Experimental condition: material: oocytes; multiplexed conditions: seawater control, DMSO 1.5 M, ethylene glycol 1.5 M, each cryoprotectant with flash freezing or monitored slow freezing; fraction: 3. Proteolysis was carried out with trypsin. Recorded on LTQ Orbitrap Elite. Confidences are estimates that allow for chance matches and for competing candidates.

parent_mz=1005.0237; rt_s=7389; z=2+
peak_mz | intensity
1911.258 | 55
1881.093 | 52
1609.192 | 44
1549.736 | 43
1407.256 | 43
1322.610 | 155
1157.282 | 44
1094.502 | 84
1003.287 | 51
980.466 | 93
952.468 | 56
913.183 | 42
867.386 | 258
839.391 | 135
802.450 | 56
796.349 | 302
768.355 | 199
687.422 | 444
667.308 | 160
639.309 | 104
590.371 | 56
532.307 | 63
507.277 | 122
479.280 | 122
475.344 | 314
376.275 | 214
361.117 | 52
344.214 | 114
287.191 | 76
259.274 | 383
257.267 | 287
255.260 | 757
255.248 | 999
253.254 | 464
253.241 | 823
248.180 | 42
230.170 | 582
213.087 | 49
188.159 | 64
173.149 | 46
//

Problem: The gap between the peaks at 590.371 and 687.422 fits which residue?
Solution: The gap amounts to 97.051; the matching residue is proline (P) at residue mass 97.053.

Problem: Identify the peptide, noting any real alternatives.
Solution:
1) (tmt)-GGYC(cam)EAINLDPDVK(tmt) | very high

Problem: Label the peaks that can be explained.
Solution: 230.17: whole tag, 287.19: b1, 344.21: b2, 361.12: int(C(cam)EA), 376.28: y1, 475.34: y2, 479.28: a3, 507.28: b3, 590.37: y3, 639.31: a4, 667.31: b4, 687.42: y4, 768.36: a5, 796.35: b5, 802.45: y5, 839.39: a6, 867.39: b6, 980.47: b7

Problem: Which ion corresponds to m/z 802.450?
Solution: m/z 802.450 is due to y5, that is, the last 5 residues (DPDVK), charge 1+.

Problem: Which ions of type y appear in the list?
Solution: y1, y2, y3, y4 and y5.

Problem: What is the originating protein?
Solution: alanine transaminase (MGAL_10B083291, A0A8B6CBI6), residues 337 to 350.

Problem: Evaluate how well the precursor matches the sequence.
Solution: The error is -0.6 ppm relative to the theoretical m/z of 1005.0243.